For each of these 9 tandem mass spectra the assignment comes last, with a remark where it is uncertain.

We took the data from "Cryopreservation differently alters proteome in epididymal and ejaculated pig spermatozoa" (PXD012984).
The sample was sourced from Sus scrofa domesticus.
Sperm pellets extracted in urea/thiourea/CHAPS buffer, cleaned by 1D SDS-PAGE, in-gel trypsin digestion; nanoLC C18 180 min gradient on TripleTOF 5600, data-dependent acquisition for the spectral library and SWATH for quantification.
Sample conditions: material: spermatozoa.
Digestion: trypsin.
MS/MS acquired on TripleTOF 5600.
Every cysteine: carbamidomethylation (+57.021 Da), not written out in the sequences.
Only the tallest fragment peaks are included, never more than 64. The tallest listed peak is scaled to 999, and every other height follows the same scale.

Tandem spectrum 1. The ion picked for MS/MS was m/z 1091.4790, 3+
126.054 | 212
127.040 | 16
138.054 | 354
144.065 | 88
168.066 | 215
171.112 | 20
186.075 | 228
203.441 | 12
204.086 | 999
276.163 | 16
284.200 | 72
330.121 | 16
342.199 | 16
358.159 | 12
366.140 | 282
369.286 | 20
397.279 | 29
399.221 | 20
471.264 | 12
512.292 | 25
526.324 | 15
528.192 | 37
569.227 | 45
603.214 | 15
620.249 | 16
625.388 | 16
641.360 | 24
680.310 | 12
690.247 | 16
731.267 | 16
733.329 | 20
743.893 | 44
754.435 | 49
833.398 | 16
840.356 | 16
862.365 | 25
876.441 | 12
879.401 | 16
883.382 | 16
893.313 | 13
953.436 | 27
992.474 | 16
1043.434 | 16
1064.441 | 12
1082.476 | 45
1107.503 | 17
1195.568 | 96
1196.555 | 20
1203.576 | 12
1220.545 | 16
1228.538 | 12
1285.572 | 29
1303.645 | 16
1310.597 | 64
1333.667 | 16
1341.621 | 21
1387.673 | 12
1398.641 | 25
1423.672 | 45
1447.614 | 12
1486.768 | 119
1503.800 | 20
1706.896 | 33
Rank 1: unidentified
Neutral mass: 3271.415 Da

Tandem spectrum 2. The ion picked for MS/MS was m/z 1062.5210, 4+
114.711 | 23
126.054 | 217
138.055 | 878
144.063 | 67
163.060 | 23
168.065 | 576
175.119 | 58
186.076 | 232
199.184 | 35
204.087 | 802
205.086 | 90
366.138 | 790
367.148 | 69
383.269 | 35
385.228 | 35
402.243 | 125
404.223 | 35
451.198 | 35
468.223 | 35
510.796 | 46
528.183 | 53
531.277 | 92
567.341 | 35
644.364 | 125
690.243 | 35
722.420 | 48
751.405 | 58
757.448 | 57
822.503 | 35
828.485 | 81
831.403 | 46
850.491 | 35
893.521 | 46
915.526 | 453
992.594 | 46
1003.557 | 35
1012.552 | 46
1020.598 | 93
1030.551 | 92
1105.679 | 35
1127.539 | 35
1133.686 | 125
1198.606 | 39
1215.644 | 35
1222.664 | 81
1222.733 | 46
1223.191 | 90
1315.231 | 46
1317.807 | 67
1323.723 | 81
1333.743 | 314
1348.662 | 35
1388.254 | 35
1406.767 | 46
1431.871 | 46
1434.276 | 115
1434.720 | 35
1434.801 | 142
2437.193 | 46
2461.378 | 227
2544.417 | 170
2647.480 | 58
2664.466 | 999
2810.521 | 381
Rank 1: LLRPNQQAVILANDSAILEVQR, glycosylated (about 1785 Da of glycan, composition uncertain), taking the precursor as the M+1 isotope peak
Probability correct: 0.90
Neutral mass: 4246.055 Da
Annotation: Y1 = 2664.466, oxonium HexNAc fragment = 138.055, oxonium HexNAc = 204.087, oxonium HexHexNAc = 366.138, oxonium HexNAc-2H2O = 168.065, y8 = 915.526, oxonium HexNAc-H2O = 186.076, Y0 = 2461.378, y3 = 402.243, y5 = 644.364, b10 = 1133.686, Y2++ = 1434.276, b9 = 1020.598, y9 = 1030.551, y7 = 828.485, oxonium HexNAc fragment = 144.063, b12 = 1317.807, y1 = 175.119, y6 = 757.448, oxonium Hex2HexNAc = 528.183, b6 = 722.420, b9++ = 510.796, a9 = 992.594, y9-H2O = 1012.552, b13 = 1431.871, y11-NH3 = 1198.606, a2 = 199.184, b3 = 383.269, b10++ = 567.341, b7 = 850.491, b9-NH3 = 1003.557, a10 = 1105.679, y11 = 1215.644

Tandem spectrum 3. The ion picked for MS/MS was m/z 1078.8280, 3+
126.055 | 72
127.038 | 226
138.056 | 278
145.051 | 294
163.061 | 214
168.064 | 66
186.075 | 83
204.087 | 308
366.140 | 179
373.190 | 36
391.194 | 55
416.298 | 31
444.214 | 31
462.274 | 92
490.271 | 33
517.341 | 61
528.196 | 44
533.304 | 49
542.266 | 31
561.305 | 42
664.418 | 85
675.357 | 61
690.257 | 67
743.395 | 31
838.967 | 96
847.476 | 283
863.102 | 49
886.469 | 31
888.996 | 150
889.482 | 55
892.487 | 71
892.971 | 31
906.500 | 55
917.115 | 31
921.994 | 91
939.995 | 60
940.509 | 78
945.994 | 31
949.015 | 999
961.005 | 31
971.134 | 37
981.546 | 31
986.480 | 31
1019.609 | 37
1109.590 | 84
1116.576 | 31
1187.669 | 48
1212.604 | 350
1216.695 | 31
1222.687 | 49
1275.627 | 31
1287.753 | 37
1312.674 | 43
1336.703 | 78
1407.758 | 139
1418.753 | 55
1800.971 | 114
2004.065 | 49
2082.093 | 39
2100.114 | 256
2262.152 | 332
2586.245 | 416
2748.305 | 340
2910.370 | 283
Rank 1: KFDVANIQN[+1540.5285]FTLKR
Probability correct: 0.90
Elemental formula: C135H220N24O66
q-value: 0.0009
Neutral mass: 3233.462 Da
Annotation: Y1++ = 949.015, Y5 = 2586.245, Y4++ = 1212.604, Y3 = 2262.152, oxonium HexNAc = 204.087, Y0++ = 847.476, oxonium HexNAc fragment = 138.056, Y2 = 2100.114, oxonium HexHexNAc = 366.140, a4 = 462.274, y5 = 664.418, oxonium HexNAc-H2O = 186.075, oxonium HexNAc-2H2O = 168.064, y4 = 517.341, b6 = 675.357, b3 = 391.194, y7-NH3 = 889.482, y7 = 906.500, y12 = 1418.753, y10-NH3 = 1187.669, oxonium Hex2HexNAc = 528.196, b5 = 561.305, y8 = 1019.609, b3-H2O = 373.190, b4 = 490.271, y3 = 416.298

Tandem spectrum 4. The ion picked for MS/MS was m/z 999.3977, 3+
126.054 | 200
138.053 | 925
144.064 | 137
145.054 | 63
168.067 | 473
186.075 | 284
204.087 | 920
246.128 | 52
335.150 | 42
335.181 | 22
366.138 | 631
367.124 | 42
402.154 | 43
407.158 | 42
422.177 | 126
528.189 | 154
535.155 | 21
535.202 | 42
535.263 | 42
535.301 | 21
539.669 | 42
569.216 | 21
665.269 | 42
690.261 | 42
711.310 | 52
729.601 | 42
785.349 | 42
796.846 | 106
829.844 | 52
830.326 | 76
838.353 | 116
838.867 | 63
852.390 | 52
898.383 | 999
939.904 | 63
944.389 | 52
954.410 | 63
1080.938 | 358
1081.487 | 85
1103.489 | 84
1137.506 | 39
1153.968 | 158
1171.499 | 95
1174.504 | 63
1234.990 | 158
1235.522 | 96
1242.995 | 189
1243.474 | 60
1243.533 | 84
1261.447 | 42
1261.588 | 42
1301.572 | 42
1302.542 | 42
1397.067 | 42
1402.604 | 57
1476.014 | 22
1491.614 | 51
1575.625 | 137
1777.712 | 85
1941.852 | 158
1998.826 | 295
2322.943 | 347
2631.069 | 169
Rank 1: LCTCSAHNNISCR, glycosylated (about 1404 Da of glycan, composition uncertain)
Probability correct: 0.90
Neutral mass: 2995.171 Da
Annotation: Y1++ = 898.383, oxonium HexNAc fragment = 138.053, oxonium HexNAc = 204.087, oxonium HexHexNAc = 366.138, oxonium HexNAc-2H2O = 168.067, Y3++ = 1080.938, Y4 = 2322.943, Y2 = 1998.826, oxonium HexNAc-H2O = 186.075, Y5++ = 1242.995, oxonium Hex2HexNAc = 528.189, oxonium HexNAc fragment = 144.064, y3 = 422.177, Y0++ = 796.846, b10 = 1171.499, b7 = 830.326, y8-NH3 = 954.410, a2 = 246.128, b8 = 944.389, y2 = 335.150, b4 = 535.202, y4 = 535.263, y11-H2O = 1301.572, y11-NH3 = 1302.542

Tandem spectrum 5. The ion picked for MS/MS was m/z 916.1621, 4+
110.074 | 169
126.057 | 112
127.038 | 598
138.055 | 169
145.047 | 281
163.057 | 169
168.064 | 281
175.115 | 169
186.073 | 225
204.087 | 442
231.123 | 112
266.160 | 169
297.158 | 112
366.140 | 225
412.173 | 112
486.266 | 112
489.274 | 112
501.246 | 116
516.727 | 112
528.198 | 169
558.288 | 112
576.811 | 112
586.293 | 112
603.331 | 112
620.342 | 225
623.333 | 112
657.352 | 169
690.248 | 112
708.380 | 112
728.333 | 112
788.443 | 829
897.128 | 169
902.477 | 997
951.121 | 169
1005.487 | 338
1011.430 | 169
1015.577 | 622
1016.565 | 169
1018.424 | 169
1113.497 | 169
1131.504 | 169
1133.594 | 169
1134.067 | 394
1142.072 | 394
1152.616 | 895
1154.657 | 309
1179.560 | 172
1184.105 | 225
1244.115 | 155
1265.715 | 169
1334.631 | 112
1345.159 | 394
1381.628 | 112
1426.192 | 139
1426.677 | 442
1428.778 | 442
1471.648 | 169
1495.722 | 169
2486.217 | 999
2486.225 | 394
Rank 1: KHWN[+1378.4757]SSDYLHLNPANFAIR
Probability correct: 0.90
Elemental formula: C156H237N33O68
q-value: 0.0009
Organism: Sus scrofa
Neutral mass: 3660.619 Da
Annotation: Y1 = 2486.217, y8 = 902.477, y10 = 1152.616, y7 = 788.443, y9 = 1015.577, y12 = 1428.778, oxonium HexNAc = 204.087, Y0++ = 1142.072, Y2++ = 1345.159, oxonium HexNAc-2H2O = 168.064, oxonium HexNAc-H2O = 186.073, oxonium HexHexNAc = 366.140, y5 = 620.342, b9 = 1131.504, imm(H) = 110.074, oxonium HexNAc fragment = 138.055, b2 = 266.160, oxonium Hex2HexNAc = 528.198, Y3+++ = 951.121, b8 = 1018.424, b9-H2O = 1113.497, y11 = 1265.715, b12 = 1495.722, Y3++ = 1426.192, y4-NH3 = 489.274, y10++ = 576.811, y5-NH3 = 603.331

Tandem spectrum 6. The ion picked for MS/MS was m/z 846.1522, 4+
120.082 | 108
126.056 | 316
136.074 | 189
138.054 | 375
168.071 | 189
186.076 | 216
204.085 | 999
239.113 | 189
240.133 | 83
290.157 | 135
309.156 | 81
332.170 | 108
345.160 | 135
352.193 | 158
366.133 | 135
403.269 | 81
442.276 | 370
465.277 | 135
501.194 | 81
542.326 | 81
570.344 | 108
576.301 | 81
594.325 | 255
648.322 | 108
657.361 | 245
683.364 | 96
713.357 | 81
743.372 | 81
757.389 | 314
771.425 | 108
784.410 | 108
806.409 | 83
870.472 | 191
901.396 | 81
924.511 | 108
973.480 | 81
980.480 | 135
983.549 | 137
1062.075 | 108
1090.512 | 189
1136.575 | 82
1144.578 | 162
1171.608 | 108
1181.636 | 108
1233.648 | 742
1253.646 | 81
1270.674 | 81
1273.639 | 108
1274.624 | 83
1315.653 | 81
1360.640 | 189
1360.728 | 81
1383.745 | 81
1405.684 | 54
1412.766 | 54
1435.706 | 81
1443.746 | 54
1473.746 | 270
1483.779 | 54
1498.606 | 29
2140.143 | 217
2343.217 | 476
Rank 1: HTLLEYLLSEGNLSQPAVR, glycosylated (about 1241 Da of glycan, composition uncertain)
Probability correct: 0.90
Neutral mass: 3380.580 Da
Annotation: oxonium HexNAc = 204.085, Y1 = 2343.217, oxonium HexNAc fragment = 138.054, y4 = 442.276, b6 = 757.389, b5 = 594.325, y6 = 657.361, Y0 = 2140.143, oxonium HexNAc-H2O = 186.076, b7 = 870.472, imm(Y) = 136.074, b2 = 239.113, b3 = 352.193, b8 = 983.549, oxonium HexHexNAc = 366.133, b4 = 465.277, y5 = 570.344, b10-H2O = 1181.636, Y2++ = 1273.639, y13-H2O++ = 683.364, y12-NH3 = 1253.646, y12 = 1270.674, y13 = 1383.745, Y4++ = 1435.706, b13 = 1483.779

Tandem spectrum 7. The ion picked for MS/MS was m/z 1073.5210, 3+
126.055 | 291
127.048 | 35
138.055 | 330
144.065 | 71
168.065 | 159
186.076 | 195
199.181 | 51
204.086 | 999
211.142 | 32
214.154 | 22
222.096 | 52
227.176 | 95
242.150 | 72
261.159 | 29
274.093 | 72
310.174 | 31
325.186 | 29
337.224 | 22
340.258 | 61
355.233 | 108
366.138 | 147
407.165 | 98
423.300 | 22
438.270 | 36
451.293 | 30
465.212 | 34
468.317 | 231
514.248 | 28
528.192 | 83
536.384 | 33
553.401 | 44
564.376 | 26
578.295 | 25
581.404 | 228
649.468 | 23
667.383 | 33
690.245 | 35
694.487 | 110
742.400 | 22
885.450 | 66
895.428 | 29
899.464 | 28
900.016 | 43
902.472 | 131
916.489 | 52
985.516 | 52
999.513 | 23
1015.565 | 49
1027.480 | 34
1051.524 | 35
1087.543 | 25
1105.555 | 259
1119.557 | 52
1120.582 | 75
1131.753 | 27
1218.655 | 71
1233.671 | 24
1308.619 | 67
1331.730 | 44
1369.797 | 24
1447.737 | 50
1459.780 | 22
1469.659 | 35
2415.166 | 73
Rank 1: unknown
Neutral mass: 3217.541 Da

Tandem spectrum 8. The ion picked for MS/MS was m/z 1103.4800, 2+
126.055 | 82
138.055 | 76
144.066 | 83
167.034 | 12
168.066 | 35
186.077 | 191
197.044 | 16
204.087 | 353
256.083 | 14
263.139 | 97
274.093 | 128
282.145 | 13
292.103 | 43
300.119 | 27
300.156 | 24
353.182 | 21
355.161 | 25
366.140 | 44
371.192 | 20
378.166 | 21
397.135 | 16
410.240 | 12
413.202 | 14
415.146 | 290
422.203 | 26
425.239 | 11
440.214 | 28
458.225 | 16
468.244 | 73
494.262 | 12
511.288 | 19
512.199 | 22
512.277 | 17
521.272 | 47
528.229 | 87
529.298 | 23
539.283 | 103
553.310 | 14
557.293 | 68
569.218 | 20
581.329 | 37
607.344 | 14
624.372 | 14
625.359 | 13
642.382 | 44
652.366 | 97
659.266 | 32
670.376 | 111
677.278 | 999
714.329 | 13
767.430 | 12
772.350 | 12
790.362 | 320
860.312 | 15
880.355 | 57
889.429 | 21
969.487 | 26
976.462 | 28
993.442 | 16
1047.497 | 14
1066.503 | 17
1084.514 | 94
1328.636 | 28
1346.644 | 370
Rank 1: EGLASVLPSDDPF with O-linked sugar of composition HexNAc2Hex1NeuAc1 (+859.307 Da); the site is not settled
Probability correct: 0.90
Neutral mass: 2204.945 Da
Annotation: y6 = 677.278, Y0 = 1346.644, oxonium HexNAc = 204.087, y7 = 790.362, PSDD internal = 415.146, oxonium HexNAc-H2O = 186.077, oxonium NeuAc-H2O = 274.093, b7 = 670.376, b6-H2O = 539.283, y2 = 263.139, b7-H2O = 652.366, b11 = 1084.514, oxonium HexNAc fragment = 144.066, oxonium HexNAc fragment = 138.055, b6 = 557.293, oxonium HexHexNAc = 366.140, a7 = 642.382, oxonium NeuAc = 292.103, oxonium HexNAc-2H2O = 168.066, y6-H2O = 659.266, y9 = 976.462, b5-H2O = 440.214, PSD internal = 300.119, b10 = 969.487, b3 = 300.156, a6 = 529.298, PSDDP internal = 512.199, y3 = 378.166, b4-H2O = 353.182, y8 = 889.429, b4 = 371.192, b11-H2O = 1066.503, b5 = 458.225, y10 = 1047.497, LPSD internal = 413.202, b3-H2O = 282.145, b8 = 767.430, y7-H2O = 772.350

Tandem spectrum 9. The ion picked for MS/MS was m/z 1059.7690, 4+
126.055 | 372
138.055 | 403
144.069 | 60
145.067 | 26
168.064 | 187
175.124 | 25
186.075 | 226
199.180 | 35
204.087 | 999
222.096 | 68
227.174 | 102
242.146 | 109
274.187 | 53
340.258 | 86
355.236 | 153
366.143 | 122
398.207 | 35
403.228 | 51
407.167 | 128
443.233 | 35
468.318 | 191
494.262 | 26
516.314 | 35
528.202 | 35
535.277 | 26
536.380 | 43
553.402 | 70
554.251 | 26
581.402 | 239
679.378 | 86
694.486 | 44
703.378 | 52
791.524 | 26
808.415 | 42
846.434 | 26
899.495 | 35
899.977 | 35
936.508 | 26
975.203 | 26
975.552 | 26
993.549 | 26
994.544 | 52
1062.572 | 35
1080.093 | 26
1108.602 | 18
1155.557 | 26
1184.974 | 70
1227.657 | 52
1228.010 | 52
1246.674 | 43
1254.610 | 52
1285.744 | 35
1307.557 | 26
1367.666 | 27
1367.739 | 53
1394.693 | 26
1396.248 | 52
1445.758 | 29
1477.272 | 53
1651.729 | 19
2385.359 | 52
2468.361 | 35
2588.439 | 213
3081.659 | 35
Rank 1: IILQILPLN[+1850.6926]LTCGKEYLEVR
Probability correct: 0.90
Elemental formula: C181H303N33O79S
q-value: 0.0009
Neutral mass: 4235.047 Da
Annotation: oxonium HexNAc = 204.087, oxonium HexNAc fragment = 138.055, b5 = 581.402, oxonium HexNAc-H2O = 186.075, Y1 = 2588.439, b4 = 468.318, oxonium HexNAc-2H2O = 168.064, ILQ internal = 355.236, oxonium HexHexNAc = 366.143, b2 = 227.174, b3 = 340.258, y5 = 679.378, a5 = 553.402, Y1+Fuc++ = 1367.739, y2 = 274.187, Y3++ = 1477.272, y10 = 1254.610, Y2++ = 1396.248, Y0 = 2385.359, y3 = 403.228, b6 = 694.486, y6 = 808.415, a2 = 199.180, y4 = 516.314, b7 = 791.524, y14++ = 846.434, y7 = 936.508, y8 = 993.549, y18++ = 1080.093